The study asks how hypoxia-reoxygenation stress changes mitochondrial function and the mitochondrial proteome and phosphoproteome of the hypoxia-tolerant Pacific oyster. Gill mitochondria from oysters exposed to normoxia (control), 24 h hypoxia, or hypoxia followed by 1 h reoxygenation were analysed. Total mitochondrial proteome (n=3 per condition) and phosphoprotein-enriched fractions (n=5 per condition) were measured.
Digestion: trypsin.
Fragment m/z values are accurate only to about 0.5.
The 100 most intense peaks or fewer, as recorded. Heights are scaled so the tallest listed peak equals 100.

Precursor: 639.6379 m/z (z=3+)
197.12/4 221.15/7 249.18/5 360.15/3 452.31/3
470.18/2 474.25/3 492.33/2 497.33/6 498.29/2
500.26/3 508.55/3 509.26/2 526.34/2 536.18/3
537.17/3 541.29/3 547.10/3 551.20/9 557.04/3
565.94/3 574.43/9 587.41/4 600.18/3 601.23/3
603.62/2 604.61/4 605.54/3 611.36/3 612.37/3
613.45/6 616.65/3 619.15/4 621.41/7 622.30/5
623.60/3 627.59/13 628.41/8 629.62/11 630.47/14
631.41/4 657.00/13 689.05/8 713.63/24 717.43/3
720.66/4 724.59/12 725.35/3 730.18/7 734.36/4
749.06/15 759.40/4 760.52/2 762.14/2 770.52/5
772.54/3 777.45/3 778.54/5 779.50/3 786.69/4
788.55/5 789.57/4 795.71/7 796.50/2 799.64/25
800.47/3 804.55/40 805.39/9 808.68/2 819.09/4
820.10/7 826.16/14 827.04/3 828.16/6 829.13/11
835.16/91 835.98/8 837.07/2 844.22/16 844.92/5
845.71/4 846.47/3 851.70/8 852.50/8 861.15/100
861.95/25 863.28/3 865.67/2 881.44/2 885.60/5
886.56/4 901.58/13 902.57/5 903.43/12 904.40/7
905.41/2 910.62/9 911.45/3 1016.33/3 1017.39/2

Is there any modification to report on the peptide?
Yes. Present: carbamidomethylation on C4.

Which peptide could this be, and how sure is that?
1. PVIC[Carbamidomethyl]ATQMLGSMMHNAR, probability 99%

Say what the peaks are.
y4	497.33
y6	759.40
y8	903.43
y12++	689.05
y13++	724.59
y14++	804.55
y15++	861.15
y16++	910.62
b2	197.12
b5	541.29
b8	901.58
y10++ or y15+++	574.43
y4 isotope	498.29
y6 isotope	760.52
b8 isotope	902.57
y8 isotope	904.40

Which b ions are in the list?
b2, b5 and b8.

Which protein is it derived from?
Pyruvate kinase (A0A8W8ITB4), residues 306 to 322; number of other genes with the same peptide: 1.

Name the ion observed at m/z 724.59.
m/z 724.59 is labelled y13++, which refers to the last 13 residues (ATQMLGSMMHNAR), charge 2+.

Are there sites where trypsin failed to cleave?
The peptide contains none.